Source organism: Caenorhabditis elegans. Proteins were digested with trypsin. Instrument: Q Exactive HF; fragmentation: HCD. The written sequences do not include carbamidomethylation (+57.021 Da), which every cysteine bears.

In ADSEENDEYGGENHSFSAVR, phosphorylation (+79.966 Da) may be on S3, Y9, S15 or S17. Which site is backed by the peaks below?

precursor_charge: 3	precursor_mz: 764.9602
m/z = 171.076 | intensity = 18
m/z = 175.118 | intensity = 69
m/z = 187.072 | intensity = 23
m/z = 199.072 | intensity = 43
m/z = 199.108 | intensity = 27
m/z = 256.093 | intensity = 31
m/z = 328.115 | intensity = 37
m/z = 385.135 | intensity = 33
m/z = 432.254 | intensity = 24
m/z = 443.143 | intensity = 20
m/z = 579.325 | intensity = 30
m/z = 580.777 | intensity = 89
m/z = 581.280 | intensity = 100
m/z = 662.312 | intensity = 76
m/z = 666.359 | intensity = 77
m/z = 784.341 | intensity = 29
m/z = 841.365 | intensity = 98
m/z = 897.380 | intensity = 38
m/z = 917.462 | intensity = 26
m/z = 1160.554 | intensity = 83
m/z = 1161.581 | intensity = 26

Localized to S3: ADS(ph)EENDEYGGENHSFSAVR. Ion(s) y12++ at 662.312, y14++ at 784.341 and y15++ at 841.365: match for S3, no match for Y9. Placement on S3 fits y11++ at 580.777, y15++ at 841.365 and y11+ at 1160.554; placement on S15 does not. Fits S3, not S17: y11++ at 580.777, y15++ at 841.365 and y11+ at 1160.554.

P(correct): 99%
Assigned peaks: 175.118 [y1+], 187.072 [b2+], 256.093 [b3-H3PO4+], 385.135 [b4-H3PO4+], 432.254 [y4+], 579.325 [y5+], 580.777 [y11++], 581.280 [y11++ isotope], 662.312 [y12++], 666.359 [y6+], 784.341 [y14++], 841.365 [y15++], 897.380 [y16-NH3++], 917.462 [y8+], 1160.554 [y11+]